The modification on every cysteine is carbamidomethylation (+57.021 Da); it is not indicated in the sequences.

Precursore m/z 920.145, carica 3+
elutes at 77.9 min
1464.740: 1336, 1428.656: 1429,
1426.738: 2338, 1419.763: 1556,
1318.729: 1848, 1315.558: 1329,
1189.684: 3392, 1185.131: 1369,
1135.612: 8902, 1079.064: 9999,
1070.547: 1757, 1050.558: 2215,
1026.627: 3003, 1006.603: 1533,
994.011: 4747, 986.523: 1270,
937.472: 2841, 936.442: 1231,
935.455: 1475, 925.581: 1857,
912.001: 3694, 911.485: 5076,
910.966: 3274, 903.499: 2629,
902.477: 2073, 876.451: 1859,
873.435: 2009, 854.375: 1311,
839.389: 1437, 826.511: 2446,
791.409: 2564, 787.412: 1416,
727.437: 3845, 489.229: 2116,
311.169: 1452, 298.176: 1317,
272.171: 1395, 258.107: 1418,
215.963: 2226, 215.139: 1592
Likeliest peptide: TSSNVLGIIQGAVEPDRYVIYGNHR, fairly high
Modifications: none; Molecular formula: C121H192N36O38; Calculated monoisotopic mass: 2757.4198 Da; Explained intensity: 37%; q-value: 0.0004; Neutral mass: 2757.413 Da; Order not shown by the fragments: T1-N4, G11-R25
Ion assignments:
1464.740: 1336 [unassigned], 1428.656: 1429 [unassigned],
1426.738: 2338 [unassigned], 1419.763: 1556 [unassigned],
1318.729: 1848 [unassigned], 1315.558: 1329 [unassigned],
1189.684: 3392 [unassigned], 1185.131: 1369 [y21^2],
1135.612: 8902 [y20^2], 1079.064: 9999 [y19^2],
1070.547: 1757 [y19-17^2], 1050.558: 2215 [y18^2],
1026.627: 3003 [unassigned], 1006.603: 1533 [unassigned],
994.011: 4747 [y17^2], 986.523: 1270 [unassigned],
937.472: 2841 [y16^2], 936.442: 1231 [unassigned],
935.455: 1475 [unassigned], 925.581: 1857 [unassigned],
912.001: 3694 [unassigned], 911.485: 5076 [unassigned],
910.966: 3274 [unassigned], 903.499: 2629 [unassigned],
902.477: 2073 [unassigned], 876.451: 1859 [unassigned],
873.435: 2009 [y15^2], 854.375: 1311 [unassigned],
839.389: 1437 [unassigned], 826.511: 2446 [unassigned],
791.409: 2564 [unassigned], 787.412: 1416 [unassigned],
727.437: 3845 [unassigned], 489.229: 2116 [b5],
311.169: 1452 [unassigned], 298.176: 1317 [unassigned],
272.171: 1395 [unassigned], 258.107: 1418 [b3-18],
215.963: 2226 [unassigned], 215.139: 1592 [unassigned]

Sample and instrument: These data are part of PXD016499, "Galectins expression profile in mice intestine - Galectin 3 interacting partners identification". The sample was obtained from Mus musculus. Jejunum enterocyte lysates (Triton X-100/NP40); lactose-agarose pull-down with on-bead trypsin/LysC digestion, or Gal3-His Ni-NTA pull-down, SDS-PAGE band, in-gel digestion, StageTip desalting; nanoLC-MS/MS on Q Exactive HF-X or Orbitrap Fusion. Sample conditions: strain: C57BL/6; material: jejunum enterocytes. The proteins underwent trypsin digestion. MS/MS fragmentation: HCD.